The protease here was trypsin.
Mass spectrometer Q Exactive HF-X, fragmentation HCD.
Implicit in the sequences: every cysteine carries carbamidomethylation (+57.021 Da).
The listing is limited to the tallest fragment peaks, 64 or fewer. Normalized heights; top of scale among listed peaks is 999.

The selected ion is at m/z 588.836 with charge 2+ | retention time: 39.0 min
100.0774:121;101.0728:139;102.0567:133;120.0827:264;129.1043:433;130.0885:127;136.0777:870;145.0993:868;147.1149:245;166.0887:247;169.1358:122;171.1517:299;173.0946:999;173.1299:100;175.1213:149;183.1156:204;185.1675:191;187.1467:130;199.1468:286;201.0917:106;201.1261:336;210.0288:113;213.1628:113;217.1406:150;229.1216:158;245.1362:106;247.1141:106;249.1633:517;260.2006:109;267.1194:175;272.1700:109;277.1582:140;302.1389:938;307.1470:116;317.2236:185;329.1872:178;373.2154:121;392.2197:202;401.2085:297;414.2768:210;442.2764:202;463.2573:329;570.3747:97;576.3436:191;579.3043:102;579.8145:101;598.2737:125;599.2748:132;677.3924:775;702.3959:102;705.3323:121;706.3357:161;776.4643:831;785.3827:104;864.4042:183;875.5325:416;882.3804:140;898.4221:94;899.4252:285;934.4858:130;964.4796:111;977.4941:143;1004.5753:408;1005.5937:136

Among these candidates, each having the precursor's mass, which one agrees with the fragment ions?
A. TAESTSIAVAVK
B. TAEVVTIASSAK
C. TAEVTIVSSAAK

The answer is B.

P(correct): 99%
Annotated peaks: y1 = 147.1149, y4 = 392.2197, y5 = 463.2573, y6 = 576.3436, y7 = 677.3924, y8 = 776.4643, y9 = 875.5325, y10 = 1004.5753, b2 = 173.0946, b3 = 302.1389, b4 = 401.2085, y1-H2O = 129.1043, y1-NH3 = 130.0885, y2-NH3 = 201.1261, a2 = 145.0993, a4 = 373.2154, int(VV-CO) = 171.1517, int(VV) = 199.1468, int(AE) = 201.0917, int(EV) = 229.1216, immonium E = 102.0567